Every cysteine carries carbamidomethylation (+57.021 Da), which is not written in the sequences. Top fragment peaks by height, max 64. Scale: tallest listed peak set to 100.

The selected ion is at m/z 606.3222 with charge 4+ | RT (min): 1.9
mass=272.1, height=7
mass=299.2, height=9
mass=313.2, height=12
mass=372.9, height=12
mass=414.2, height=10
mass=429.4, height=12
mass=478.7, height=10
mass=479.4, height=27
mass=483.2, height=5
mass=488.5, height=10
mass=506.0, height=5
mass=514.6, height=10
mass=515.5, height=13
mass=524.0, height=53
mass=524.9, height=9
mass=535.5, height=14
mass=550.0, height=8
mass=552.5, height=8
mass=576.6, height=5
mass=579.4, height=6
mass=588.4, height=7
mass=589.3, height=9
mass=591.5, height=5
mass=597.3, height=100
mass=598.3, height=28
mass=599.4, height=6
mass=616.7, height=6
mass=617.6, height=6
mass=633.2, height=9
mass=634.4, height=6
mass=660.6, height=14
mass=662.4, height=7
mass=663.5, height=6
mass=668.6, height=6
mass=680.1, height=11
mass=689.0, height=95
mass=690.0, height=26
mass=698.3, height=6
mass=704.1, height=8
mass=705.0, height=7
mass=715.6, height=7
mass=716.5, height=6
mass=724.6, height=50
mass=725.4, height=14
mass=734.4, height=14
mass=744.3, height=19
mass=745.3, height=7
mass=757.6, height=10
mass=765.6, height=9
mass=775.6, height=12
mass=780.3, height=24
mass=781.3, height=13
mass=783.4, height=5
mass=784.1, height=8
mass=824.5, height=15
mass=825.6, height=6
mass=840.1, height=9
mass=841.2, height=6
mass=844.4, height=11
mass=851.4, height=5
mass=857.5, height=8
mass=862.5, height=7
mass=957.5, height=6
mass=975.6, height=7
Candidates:
* GAALTTFISLAGSYLVLM[Oxidation]PNNPR	99%
Modified residues: oxidation on M18
Chemical formula: C109H176N28O32S
Precursor mass error: -5.3 ppm
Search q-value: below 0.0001
Observed mass: 2421.260 Da
Assignments: y2 = 272.1, y5++ = 299.2, b4 = 313.2, y6++ = 372.9, b5 = 414.2, y7++ = 429.4, y4-NH3 = 483.2, b11++ = 524.0, y9++ = 535.5, b12++ = 552.5, y5 = 597.3, y5 13C = 598.3, y11++ = 660.6, b7 = 662.4, y12++ = 689.0, y13++ = 724.6, b15++ = 734.4, y6 = 744.3, y6 13C = 745.3, b8 = 775.6, y15++ = 824.5, b17++ = 840.1, b9-H2O = 844.4, y7 = 857.5, b9 = 862.5, b10-H2O = 957.5, b10 = 975.6

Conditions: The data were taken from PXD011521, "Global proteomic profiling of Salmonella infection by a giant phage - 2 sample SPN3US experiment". Proteolysis: trypsin. Spectrometer: LTQ Orbitrap Velos. Fragment tolerance: 0.5 m/z.